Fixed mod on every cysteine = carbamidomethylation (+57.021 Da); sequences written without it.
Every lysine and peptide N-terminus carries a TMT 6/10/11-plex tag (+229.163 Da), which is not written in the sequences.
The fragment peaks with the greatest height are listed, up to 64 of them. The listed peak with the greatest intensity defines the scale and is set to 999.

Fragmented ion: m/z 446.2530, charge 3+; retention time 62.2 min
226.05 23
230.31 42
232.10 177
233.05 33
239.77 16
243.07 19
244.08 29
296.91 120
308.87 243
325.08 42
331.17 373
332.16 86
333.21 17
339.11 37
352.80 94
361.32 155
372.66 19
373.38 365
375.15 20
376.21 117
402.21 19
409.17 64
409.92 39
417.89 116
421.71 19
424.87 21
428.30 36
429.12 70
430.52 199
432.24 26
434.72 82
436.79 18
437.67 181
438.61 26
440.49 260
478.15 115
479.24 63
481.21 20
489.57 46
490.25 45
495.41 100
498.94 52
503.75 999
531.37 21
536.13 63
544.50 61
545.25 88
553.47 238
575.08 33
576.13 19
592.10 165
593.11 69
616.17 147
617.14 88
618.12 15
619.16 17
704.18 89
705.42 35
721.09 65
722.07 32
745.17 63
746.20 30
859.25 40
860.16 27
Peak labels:
232.10	y2
331.17	y3
478.15	y4
592.10	y5
296.91	y5(2+)
361.32	y6(2+)
417.89	y7(2+)
616.17	b4
308.87	b4(2+)
373.38	b5(2+)
859.25	b6
430.52	b6(2+)
503.75	b7(2+)
553.47	b8(2+)
376.21	a2
440.49	parent-H2O(3+)
593.11	y5 iso1
860.16	b6 iso1
Best hit: SSVLENFVGR
Conf.: almost certain, 99%
PTMs: only the fixed ones | Chemical formula: C56[13C]4H98N15[15N]O18 | Cleavages seen: 6 of 9 | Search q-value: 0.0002 | Measured neutral mass: 1335.737 Da | Residues whose order the peaks leave open: S1-V3, G9-R10

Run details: The analysed material came from Mus musculus. The peptides result from digestion with trypsin. MS2 fragmentation method: CID. Expect fragment mass errors of up to 0.5 m/z.